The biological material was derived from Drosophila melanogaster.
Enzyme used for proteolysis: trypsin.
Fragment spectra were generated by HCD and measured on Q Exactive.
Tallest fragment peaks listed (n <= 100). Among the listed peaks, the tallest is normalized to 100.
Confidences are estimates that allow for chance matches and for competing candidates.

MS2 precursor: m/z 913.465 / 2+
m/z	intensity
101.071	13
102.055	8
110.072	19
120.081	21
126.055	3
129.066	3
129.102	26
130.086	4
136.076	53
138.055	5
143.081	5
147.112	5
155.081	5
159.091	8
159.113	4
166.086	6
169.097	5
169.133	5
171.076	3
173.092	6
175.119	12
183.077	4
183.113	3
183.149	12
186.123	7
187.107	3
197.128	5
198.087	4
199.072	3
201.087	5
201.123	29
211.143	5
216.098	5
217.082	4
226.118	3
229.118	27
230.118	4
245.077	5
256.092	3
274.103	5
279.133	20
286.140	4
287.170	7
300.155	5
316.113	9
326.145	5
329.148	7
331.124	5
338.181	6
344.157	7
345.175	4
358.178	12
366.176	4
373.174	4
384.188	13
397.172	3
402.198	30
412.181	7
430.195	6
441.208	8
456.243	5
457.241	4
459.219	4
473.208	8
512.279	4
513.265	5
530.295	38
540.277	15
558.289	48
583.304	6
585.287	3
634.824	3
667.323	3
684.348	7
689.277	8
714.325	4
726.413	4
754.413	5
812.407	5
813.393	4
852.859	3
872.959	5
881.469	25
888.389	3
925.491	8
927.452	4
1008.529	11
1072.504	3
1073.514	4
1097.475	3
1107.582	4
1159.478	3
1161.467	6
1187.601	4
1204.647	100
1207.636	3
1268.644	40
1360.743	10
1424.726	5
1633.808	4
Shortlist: {"KGTDGVPVM(ox)LQTNFFR": "99%"}
Molecular formula: C81H128N22O24S | Share of listed intensity explained: 51% | Bond coverage: 11 of 15 | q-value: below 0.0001
Annotated peaks:
101.07 imm. Q
120.08 imm. F
169.10 b2-NH3
175.12 y1
186.12 b2
256.09 int(GTD-H2O)
274.10 int(GTD)
287.17 b3
326.15 int(QTN-H2O)
331.12 int(GTDG)
344.16 int(QTN)
373.17 int(TDGV)
384.19 b4-H2O
402.20 b4
441.21 b5-H2O
457.24 int(LQTN)
459.22 b5
530.30 a6
540.28 b6-H2O
558.29 b6
583.30 y4
634.82 y10^2+
667.32 y5-NH3
684.35 y5
726.41 a8
754.41 b8
812.41 y6
881.47 p-CH4SO^2+
925.49 y7
1008.53 y8-CH4SO
1204.65 y10-CH4SO
1268.64 y10
1360.74 y12-CH4SO
1424.73 y12
1633.81 b15-H2O